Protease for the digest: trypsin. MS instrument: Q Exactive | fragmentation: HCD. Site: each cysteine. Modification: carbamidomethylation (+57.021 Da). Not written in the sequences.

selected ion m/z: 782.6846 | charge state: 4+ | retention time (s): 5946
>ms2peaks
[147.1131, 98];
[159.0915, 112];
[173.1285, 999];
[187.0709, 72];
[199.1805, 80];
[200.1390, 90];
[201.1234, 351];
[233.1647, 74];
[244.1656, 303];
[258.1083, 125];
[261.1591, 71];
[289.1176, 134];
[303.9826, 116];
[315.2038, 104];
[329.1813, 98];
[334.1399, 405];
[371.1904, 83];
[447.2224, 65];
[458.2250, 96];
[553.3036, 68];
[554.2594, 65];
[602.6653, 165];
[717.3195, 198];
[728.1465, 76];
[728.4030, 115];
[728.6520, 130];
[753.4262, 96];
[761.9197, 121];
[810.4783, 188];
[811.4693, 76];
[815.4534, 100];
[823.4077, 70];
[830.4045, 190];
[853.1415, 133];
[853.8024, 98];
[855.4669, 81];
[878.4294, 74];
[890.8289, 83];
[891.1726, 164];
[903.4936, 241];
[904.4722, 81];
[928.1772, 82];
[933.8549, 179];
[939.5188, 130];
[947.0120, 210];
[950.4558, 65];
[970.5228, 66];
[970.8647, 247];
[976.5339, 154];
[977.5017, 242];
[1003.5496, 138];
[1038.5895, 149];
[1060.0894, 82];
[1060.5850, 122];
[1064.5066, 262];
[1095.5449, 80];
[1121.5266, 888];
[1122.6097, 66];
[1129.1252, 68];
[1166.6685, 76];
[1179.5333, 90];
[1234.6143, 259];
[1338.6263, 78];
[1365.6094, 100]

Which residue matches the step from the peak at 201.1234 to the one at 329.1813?
Gap: 128.0579 | Match: glutamine (Q) | Residue mass: 128.0586

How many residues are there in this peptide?
It contains 29 residues.

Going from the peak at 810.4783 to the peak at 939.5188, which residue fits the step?
Subtraction gives 129.0405, which matches the residue mass of glutamate (E) (129.0426).

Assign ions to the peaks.
147.1131: y1 +K; 244.1656: y2 +P; 315.2038: y3 +A; 810.4783: y8; 939.5188: y9 +E; 1038.5895: y10 +V; 1166.6685: y11 +K; 761.9197: y15 2+; 903.4936: y17 2+ +PW; 602.6653: y17 3+; 947.0120: y18 2+ +S; 1003.5496: y19 2+ +L; 1060.0894: y20 2+ +L; 815.4534: y23 3+ +STH; 853.1415: y24 3+ +L; 890.8289: y25 3+ +L; 933.8549: y26 3+ +E; 976.5339: y27 3+ +Q; 201.1234: b2 +SL; 329.1813: b3 +Q; 458.2250: b4 +E; 1122.6097: b10; 553.3036: b5-H2O; 753.4262: b7-H2O; 173.1285: a2; 258.1083: internal-QE; 371.1904: internal-LQE; 159.0915: imm(W); 1060.5850: y20 2+ 13C

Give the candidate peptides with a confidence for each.
SLQELLSTHLLSPWGAEVKVEPVEAVAPK (very high, 99%)

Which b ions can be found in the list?
b2, b3, b4 and b10.